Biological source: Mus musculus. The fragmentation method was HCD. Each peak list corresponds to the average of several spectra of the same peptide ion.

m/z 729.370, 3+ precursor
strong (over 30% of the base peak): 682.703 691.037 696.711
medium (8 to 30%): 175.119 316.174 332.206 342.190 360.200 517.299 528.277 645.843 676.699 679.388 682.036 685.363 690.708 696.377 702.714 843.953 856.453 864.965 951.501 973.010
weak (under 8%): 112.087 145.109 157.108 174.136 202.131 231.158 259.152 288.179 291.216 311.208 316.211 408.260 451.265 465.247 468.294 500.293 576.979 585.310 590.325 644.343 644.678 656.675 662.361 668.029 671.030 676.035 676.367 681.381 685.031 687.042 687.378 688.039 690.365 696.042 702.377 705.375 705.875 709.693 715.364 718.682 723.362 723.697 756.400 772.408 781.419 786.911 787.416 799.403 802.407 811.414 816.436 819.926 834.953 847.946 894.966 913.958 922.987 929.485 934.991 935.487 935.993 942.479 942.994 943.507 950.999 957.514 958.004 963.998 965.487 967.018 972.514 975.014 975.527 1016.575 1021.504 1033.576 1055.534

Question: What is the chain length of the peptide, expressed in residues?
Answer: It contains 20 residues.

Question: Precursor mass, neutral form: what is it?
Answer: The calculation (m/z − 1.00728) × 3 returns 2185.088 Da.

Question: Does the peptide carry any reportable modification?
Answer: Reportable modification: yes; an iTRAQ 4-plex tag on the N-terminus and phosphorylation on S11.

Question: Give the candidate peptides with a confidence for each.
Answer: [iTRAQ4plex]-GGTPAGSTRGS[Phospho]PTRPNPPVR
Probability correct: 95%

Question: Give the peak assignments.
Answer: 112.087 is Imm-R-NH3, 145.109 is tag ion, 157.108 is y1-H2O+, 174.136 is a1+, 175.119 is y1+, 202.131 is b1+, 231.158 is a2+, 259.152 is b2+, 332.206 is a3+, 342.190 is b3-H2O+, 360.200 is b3+, 451.265 is y4-NH3+, 465.247 is b9++, 468.294 is y4+, 517.299 is y9++, 585.310 is b6+, 662.361 is y6-NH3+, 679.388 is y6+, 696.711 is precursor-H3PO4+++, 705.375 is b14-H3PO4++, 705.875 is b14-H3PO4++ iso1, 723.362 is precursor-H2O+++, 723.697 is precursor-NH3+++, 816.436 is y16-H3PO4++, 864.965 is y17-H3PO4++, 913.958 is y17++, 929.485 is b9+, 957.514 is b19-H3PO4++, 958.004 is b19-H3PO4++ iso1, 1016.575 is y9-NH3+, 1033.576 is y9+, 1055.534 is b11-H3PO4+

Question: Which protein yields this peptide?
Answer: Dihydropyrimidinase-related protein 3 (Dpysl3, Q62188), residues 512 to 531.